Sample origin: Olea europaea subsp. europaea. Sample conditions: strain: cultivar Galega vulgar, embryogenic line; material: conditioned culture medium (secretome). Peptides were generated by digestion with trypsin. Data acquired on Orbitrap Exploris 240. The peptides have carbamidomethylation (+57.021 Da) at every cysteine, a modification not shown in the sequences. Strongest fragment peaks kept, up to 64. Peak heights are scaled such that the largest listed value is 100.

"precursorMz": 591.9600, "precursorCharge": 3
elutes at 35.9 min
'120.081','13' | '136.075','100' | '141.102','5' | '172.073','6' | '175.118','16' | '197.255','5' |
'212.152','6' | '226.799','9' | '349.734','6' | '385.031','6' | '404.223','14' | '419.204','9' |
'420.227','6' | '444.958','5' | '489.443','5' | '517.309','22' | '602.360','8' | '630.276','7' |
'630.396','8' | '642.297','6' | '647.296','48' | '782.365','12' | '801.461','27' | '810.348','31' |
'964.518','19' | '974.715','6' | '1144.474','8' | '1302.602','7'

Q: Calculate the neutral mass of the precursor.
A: A neutral mass of 1772.858 Da follows from (m/z − 1.00728) × 3.

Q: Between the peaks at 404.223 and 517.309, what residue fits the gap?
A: The distance between the peaks is 113.086, which fits the residue mass of leucine or isoleucine (L/I), 113.084.

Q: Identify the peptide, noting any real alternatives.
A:
1. RFDNNYYGNLLTQR - 99%

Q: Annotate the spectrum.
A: [(120.081, "F immonium"), (136.075, "Y immonium"), (172.073, "int(GN)"), (175.118, "y1"), (404.223, "y3"), (419.204, "b3"), (517.309, "y4"), (630.396, "y5"), (647.296, "b5"), (801.461, "y7"), (810.348, "b6"), (964.518, "y8"), (1144.474, "b9")]

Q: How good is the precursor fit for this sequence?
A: The error is -0.7 ppm, given a calculated m/z of 591.9604.

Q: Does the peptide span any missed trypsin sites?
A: 1, on the C-terminal side of R1.

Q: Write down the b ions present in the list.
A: b3, b5, b6 and b9.

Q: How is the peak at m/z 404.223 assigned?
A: m/z 404.223 = y3; the last 3 residues (TQR), charge 1+.